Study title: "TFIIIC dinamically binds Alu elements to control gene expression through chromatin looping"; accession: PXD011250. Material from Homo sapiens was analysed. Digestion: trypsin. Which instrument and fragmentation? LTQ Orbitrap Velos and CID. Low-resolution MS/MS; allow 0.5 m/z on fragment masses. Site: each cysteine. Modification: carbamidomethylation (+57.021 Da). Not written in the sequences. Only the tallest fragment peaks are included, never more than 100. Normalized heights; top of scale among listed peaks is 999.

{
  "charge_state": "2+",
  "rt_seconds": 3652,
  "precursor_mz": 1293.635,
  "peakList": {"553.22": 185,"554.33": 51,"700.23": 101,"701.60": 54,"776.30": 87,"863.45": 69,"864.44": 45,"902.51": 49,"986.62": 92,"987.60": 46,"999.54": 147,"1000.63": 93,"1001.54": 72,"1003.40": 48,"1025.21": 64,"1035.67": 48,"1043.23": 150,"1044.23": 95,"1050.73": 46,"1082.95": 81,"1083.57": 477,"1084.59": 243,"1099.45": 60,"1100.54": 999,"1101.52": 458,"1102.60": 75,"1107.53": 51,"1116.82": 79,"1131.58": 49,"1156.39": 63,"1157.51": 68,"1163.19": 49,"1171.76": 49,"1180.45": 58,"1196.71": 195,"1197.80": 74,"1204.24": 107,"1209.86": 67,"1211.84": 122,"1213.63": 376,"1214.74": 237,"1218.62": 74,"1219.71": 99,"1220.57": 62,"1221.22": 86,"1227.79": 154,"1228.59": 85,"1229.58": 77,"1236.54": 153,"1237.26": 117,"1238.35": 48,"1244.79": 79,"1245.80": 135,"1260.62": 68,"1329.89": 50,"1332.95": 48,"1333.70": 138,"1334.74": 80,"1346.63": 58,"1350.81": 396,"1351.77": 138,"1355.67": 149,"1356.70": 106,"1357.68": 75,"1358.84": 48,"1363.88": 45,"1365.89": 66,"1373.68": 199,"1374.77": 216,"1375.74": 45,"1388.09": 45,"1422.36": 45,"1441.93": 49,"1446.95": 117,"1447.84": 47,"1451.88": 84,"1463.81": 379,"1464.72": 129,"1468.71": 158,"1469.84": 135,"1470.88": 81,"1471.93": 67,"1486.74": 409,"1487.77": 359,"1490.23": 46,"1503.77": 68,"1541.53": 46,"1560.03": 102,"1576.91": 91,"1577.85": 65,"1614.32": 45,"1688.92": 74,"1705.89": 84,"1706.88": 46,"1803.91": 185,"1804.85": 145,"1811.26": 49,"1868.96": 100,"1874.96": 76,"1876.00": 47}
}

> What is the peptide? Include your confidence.
EQQNAFYEILHLPNLTEEQRN, probability 99%

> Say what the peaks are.
ion	m/z
b5-H2O	553.22
b6-H2O	700.23
y6	776.30
b7-H2O	863.45
y16-H2O 2+	999.54
y8	1003.40
y9-NH3	1083.57
y9-NH3 isotope	1084.59
y9	1100.54
y9 isotope	1101.52
y10	1213.63
y10 isotope	1214.74
b10-H2O	1218.62
b20 2+	1227.79
b10	1236.54
y11-NH3	1333.70
y11-NH3 isotope	1334.74
y11	1350.81
y11 isotope	1351.77
b11-H2O	1355.67
b11-H2O isotope	1356.70
b11	1373.68
y12	1463.81
y12 isotope	1464.72
b12-H2O	1468.71
b12-H2O isotope	1469.84
b12	1486.74
b12 isotope	1487.77
y13	1576.91
y13 isotope	1577.85
y14-NH3	1688.92
y14	1705.89
y14 isotope	1706.88
y15	1868.96